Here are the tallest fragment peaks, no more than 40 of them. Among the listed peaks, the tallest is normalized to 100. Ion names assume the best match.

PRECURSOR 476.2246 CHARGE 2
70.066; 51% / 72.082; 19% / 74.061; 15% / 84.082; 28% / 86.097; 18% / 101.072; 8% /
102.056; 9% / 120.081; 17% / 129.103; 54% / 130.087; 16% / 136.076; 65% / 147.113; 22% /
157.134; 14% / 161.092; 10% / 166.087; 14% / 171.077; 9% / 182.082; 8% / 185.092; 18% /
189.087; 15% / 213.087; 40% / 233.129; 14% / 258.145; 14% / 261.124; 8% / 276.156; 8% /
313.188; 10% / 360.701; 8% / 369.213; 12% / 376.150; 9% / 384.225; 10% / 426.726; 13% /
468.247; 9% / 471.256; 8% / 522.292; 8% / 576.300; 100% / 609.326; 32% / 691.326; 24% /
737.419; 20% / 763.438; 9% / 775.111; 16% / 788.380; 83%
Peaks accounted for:
Imm-P	70.066
Imm-K-NH3	84.082
Imm-Y	136.076
internal PS	185.092
internal PD	213.087
a2	233.129
b2	261.124
internal PSK	313.188
b3	376.150
internal PSKA	384.225
internal PSKAS	471.256
y6	576.300
y7	691.326
y8	788.380
Putative peptide: YPDPSKASS
ID confidence: 90%
Mods: none; Mass error: +0.1 ppm; Matched intensity: 54%; Organism: Homo sapiens; Observed mass: 950.435 Da

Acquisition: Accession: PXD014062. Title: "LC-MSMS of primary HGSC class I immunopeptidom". The specimen is from Homo sapiens. Digestion protocol: none (no protease). Data acquired on Q Exactive HF.